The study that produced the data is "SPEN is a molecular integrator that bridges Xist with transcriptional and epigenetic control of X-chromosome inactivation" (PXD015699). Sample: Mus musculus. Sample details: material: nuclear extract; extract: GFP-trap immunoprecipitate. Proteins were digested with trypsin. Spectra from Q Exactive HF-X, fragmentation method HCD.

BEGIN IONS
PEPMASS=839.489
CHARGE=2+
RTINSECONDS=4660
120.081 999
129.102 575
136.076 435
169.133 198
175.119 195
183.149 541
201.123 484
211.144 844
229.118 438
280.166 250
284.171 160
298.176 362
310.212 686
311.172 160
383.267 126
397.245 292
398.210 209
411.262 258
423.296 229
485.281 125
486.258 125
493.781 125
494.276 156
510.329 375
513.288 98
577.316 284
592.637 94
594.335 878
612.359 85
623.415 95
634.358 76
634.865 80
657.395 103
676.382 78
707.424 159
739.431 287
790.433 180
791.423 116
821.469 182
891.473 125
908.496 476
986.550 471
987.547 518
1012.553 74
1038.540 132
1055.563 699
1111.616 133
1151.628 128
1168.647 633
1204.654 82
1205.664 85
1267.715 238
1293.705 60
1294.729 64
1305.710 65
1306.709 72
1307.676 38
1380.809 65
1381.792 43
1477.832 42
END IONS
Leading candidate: ISPLVLFSNLPVNHK
Probability correct: 0.99
Modifications: none
Molecular formula: C79H128N20O20
Theoretical neutral mass: 1676.9614 Da
Bond coverage: 11 of 14
From protein: Ashwin (Q922M7)
Protein positions: 149-163
Precursor neutral mass: 1676.963 Da
Stretches of unproven order: I1-S2, P11-V12, H14-K15
What each peak is:
120.081,immonium F
594.335,y5
211.144,internal PL
1055.563,y9
310.212,internal PLV
1168.647,y10
129.102,y1-H2O
183.149,internal PL-CO
201.123,b2
908.496,y8
510.329,b5
298.176,b3
397.245,internal SPLV
739.431,y13 2+
411.262,b4
280.166,b3-H2O
1267.715,y11
423.296,internal PLVL
398.210,y3
821.469,y7
311.172,internal PVN
284.171,y2
707.424,y6
1038.540,y9-NH3
1151.628,y10-NH3
383.267,a4
891.473,y8-NH3
657.395,internal PLVLFS
623.415,b6
634.865,y11 2+ iso1
634.358,y11 2+
1380.809,y12
Further peaks fit a co-eluting peptide: VETGVLKPGMVVTFAPVNVTTEVK, charge 3, m/z 839.13; its peaks: b2 229.118, b5 486.258, y5 577.316, y7 790.433, y9 986.550, b10 1012.553, b11 1111.616, y11 1204.654, y12 1305.710